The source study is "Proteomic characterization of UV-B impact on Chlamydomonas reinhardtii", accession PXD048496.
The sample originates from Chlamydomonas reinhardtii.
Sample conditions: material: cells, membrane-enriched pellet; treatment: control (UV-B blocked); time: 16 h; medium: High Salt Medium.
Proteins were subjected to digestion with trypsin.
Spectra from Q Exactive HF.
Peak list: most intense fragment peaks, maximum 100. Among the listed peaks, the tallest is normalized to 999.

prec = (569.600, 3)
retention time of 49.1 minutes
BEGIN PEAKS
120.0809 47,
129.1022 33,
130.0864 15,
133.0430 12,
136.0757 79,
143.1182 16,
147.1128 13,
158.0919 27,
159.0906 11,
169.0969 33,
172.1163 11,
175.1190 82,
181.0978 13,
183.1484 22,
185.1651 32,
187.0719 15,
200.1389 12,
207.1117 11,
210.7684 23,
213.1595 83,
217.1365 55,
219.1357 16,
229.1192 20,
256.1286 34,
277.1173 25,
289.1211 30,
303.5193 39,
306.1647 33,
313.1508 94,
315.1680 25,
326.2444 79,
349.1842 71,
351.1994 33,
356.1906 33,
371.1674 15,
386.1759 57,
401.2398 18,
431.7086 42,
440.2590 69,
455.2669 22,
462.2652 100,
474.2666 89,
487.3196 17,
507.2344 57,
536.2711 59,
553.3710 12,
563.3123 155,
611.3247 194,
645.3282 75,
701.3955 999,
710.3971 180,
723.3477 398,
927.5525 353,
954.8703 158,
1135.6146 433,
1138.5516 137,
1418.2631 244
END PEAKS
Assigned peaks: 175.12 (y1), 349.18 (y3), 462.27 (y4), 563.31 (y5), 723.35 (y6), 158.09 (y1-NH3), 217.14 (a2), 120.08 (immonium F), 133.04 (immonium C(cam)), 136.08 (immonium Y)
Sequences that fit:
1. MIFEGATAYC[Carbamidomethyl]TLSSR (90%)
Modifications: carbamidomethylation on C10
Elemental formula: C73H115N19O24S2
Calculated mass: 1705.7804 Da
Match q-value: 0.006
Protein: Elongation factor 3 (CHLRE_04g222700v5, A8ISZ1)
Residues: 703-717
Taxon: Chlamydomonas reinhardtii
Neutral mass: 1705.778 Da
Order not fixed by the main ion series: M1-Y9